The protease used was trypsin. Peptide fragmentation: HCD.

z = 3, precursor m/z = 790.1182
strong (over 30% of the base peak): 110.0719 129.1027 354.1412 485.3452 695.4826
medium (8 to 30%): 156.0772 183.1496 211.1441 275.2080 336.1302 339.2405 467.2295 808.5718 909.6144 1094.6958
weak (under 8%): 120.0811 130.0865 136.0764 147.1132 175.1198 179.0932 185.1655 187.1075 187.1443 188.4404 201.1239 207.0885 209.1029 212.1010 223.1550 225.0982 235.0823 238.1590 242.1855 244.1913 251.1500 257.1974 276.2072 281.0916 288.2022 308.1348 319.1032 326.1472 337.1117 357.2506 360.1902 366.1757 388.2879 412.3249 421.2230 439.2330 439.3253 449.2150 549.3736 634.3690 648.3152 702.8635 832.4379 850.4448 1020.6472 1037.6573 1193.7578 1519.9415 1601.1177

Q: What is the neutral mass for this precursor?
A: 2367.333 Da, found by subtracting 1.00728 from the m/z and multiplying the difference by 3.

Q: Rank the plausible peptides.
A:
1) TN(deam)HIQALAHSTVGQTLPIPLKK (very strong)

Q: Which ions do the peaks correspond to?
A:
- 147.1132: y1
- 275.2080: y2
- 388.2879: y3
- 485.3452: y4
- 695.4826: y6
- 808.5718: y7
- 909.6144: y8
- 1094.6958: y10
- 1193.7578: y11
- 354.1412: b3
- 467.2295: b4
- 850.4448: b8
- 129.1027: y1-H2O
- 130.0865: y1-NH3
- 257.1974: y2-H2O
- 1020.6472: y9-NH3
- 336.1302: b3-H2O
- 337.1117: b3-NH3
- 449.2150: b4-H2O
- 648.3152: b6-H2O
- 832.4379: b8-H2O
- 326.1472: a3
- 439.2330: a4
- 183.1496: int. LP-CO
- 201.1239: int. TV
- 207.0885: int. HS-H2O
- 209.1029: int. AH
- 211.1441: int. LP
- 223.1550: int. HI-CO
- 225.0982: int. HS
- 242.1855: int. LK
- 251.1500: int. HI
- 339.2405: int. PLK
- 366.1757: int. N(deam)HI
- 549.3736: int. PIPLK
- 110.0719: immonium H

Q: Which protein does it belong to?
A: Glucokinase regulatory protein (GCKR, Q14397), residues 430 to 451.